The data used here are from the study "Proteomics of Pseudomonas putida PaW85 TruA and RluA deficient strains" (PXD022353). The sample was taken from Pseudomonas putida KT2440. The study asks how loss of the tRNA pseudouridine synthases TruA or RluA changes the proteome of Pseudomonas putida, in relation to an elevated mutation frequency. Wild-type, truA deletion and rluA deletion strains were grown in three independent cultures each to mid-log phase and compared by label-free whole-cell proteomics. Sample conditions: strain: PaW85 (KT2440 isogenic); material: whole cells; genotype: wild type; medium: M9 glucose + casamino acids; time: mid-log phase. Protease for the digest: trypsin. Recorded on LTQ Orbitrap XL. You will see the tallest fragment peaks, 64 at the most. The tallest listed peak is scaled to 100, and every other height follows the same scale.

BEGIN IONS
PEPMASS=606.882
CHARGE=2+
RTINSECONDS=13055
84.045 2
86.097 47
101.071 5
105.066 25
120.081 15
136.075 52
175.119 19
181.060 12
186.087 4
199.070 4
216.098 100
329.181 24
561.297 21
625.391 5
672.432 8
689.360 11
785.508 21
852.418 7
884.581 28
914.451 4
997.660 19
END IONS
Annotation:
m/z 84.045: imm(Q-NH3)
m/z 86.097: imm(L/I)
m/z 101.071: imm(Q)
m/z 199.070: b2-NH3
m/z 216.098: b2
m/z 329.181: b3
m/z 672.432: y6
m/z 785.508: y7
m/z 884.581: y8
m/z 997.660: y9
Candidate peptides: {"SQIVILDALLK": "90%"}
Modifications: none | Elemental formula: C56H101N13O16 | Backbone bonds with an ion: 4 of 10 | Order taken from the database: S1-Q2, L6-K11